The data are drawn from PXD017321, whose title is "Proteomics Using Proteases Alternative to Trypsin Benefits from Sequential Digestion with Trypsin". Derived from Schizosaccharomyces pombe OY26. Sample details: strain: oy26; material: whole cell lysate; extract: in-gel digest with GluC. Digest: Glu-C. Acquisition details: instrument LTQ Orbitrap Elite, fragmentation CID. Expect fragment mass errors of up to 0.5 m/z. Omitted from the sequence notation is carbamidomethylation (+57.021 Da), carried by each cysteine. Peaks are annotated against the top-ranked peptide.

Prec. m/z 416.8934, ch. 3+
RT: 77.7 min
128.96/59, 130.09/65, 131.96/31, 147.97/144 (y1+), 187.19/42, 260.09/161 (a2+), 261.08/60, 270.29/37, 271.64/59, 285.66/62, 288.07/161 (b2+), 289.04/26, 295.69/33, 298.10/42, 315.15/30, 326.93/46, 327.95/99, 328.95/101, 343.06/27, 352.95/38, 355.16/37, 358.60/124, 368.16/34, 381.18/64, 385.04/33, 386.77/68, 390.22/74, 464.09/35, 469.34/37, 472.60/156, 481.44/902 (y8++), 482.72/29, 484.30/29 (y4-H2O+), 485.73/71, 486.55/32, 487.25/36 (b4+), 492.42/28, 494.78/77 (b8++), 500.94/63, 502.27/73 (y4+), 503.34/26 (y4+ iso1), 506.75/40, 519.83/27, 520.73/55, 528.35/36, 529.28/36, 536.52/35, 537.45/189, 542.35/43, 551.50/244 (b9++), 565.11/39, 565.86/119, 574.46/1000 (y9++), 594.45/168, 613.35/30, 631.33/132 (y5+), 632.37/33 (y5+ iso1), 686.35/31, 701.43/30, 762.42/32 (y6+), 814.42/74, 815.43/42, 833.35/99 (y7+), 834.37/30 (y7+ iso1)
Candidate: TWKAMEKLLE
Confidence: 99%
Other candidates: none in contention
Mods: none; Elemental formula: C57H93N13O16S; Bond coverage: 8 of 9; From protein: Uncharacterized oxidoreductase C26F1.07 (SPAC26F1.07, Q10494); Observed mass: 1247.658 Da; Residues the ladder does not order: K7-L8